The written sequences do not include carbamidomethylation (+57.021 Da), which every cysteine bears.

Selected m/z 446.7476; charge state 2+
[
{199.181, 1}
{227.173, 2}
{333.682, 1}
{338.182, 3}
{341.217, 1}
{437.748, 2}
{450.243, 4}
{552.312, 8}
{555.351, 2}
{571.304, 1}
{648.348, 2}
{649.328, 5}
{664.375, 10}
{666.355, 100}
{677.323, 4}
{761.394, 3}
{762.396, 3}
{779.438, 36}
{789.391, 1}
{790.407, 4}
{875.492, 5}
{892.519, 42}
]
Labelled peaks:
- 450.243: y4
- 664.375: y5
- 571.304: b5
- 437.748: parent-H2O 2+
Suggested sequence: EVK[hydroxyisobutyryl]GAFR - 0.40
Measured neutral mass: 891.481 Da

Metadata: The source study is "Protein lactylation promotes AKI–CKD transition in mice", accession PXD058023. Sampled organism(s): Mus musculus. The sample: material: kidney. Proteins were digested with trypsin. The data come from timsTOF Pro. Where isotope peaks gave a fragment's charge, it was converted to its singly charged m/z.